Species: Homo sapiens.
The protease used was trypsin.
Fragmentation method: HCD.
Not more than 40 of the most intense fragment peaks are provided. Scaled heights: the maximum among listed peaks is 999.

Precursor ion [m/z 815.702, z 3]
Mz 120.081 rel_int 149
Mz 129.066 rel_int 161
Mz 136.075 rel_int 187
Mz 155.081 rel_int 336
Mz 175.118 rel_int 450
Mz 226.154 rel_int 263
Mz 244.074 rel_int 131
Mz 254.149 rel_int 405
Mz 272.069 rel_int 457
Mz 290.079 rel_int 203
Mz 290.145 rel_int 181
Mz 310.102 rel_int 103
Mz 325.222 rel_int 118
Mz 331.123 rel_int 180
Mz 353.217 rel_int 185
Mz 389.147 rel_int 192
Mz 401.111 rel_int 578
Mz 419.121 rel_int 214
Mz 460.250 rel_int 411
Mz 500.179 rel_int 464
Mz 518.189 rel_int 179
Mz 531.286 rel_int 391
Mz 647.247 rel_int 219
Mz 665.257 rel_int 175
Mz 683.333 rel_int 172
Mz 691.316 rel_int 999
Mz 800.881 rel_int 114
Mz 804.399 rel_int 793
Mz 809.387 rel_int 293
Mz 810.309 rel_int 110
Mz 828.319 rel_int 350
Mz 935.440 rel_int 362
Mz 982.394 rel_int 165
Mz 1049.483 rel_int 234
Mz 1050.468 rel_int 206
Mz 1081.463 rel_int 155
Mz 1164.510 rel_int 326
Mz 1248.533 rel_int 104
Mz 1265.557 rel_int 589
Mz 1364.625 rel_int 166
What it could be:
  EC(cam)EVFYPGVVTNN(deam)MIC(cam)AGLDR 70%
  EC(cam)EVFYPGVVTN(deam)NMIC(cam)AGLDR 30%
Protein: Kallikrein-10 (KLK10, O43240)
Protein positions: 200-220
Organism: Homo sapiens
Assignments, assuming the first:
Imm-F 120.081
int. AG 129.066
Imm-Y 136.075
int. PG 155.081
y1 175.118
int. PGV 254.149
b2-H2O 272.069
b2 290.079
y2 290.145
int. TNN(deam) 331.123
int. PGVV 353.217
int. C(cam)EV 389.147
b3-H2O 401.111
b3 419.121
y4 460.250
b4-H2O 500.179
b4 518.189
y5 531.286
b5-H2O 647.247
b5 665.257
y6 691.316
y15-NH3^2 800.881
y7 804.399
y15^2 809.387
b6-H2O 810.309
b6 828.319
y8 935.440
b8 982.394
y9 1050.468
b9 1081.463
y10 1164.510
y11-NH3 1248.533
y11 1265.557
y12 1364.625